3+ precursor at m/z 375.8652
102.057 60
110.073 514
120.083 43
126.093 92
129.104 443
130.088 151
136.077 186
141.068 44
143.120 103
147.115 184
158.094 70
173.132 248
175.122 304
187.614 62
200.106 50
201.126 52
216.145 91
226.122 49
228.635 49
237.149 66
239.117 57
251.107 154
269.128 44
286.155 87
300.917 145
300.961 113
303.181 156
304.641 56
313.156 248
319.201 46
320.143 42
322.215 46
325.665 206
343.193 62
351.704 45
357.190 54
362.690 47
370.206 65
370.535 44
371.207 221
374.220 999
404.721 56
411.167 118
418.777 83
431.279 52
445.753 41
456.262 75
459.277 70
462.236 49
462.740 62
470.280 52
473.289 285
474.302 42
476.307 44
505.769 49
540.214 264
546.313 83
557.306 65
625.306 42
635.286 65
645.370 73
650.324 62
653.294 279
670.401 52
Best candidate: GTHDELVAQR (confidence 99%)
Mods: none
Elemental formula: C46H76N16O17
Precursor error: +14.5 ppm
Species: Brochothrix thermosphacta
Observed mass: 1124.574 Da
Marked peaks:
374.220  y3
110.073  imm H
175.122  y1
473.289  y4
653.294  b6
540.214  b5
303.181  y2
411.167  b4
286.155  y2-NH3
456.262  y4-NH3
158.094  y1-NH3
237.149  y4++
635.286  b6-H2O
187.614  y3++
102.057  imm E
239.117  int TH
357.190  y3-NH3
200.106  int AQ
228.635  y4-NH3++
141.068  b2-H2O
625.306  a6

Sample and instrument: The sample: material: bacterial cells; medium: meat simulation medium; time: exponential growth phase. The protease here was trypsin. Measured on Q Exactive HF-X (HCD).